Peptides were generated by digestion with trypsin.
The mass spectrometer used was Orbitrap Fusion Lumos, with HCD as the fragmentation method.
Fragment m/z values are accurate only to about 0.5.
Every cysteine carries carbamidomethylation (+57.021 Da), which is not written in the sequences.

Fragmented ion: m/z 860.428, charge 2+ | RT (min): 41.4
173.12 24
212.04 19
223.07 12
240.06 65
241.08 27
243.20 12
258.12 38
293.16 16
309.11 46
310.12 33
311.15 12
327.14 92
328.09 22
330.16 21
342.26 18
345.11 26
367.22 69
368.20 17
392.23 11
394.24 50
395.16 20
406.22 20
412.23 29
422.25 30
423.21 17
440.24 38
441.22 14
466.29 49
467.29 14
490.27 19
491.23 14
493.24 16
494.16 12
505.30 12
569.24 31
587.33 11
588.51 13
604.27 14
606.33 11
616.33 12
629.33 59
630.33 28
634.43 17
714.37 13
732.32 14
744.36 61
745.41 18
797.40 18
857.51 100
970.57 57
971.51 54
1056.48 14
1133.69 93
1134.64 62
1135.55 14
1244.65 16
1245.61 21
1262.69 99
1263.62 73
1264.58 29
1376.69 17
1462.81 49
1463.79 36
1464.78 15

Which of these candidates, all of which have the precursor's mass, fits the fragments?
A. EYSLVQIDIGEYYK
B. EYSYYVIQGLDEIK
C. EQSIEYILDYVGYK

C fits best.

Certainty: secure
Matched peaks: 240.06: b2-H2O, 258.12: b2, 293.16: y2-NH3, 327.14: b3-H2O, 345.11: b3, 367.22: y3, 368.20: y3+i, 440.24: b4-H2O, 466.29: y4, 467.29: y4+i, 569.24: b5-H2O, 587.33: b5, 629.33: y5, 630.33: y5+i, 732.32: b6-H2O, 744.36: y6, 745.41: y6+i, 857.51: y7, 970.57: y8, 1133.69: y9, 1134.64: y9+i, 1244.65: y10-H2O, 1245.61: y10-NH3, 1262.69: y10, 1263.62: y10+i, 1462.81: y12, 1463.79: y12+i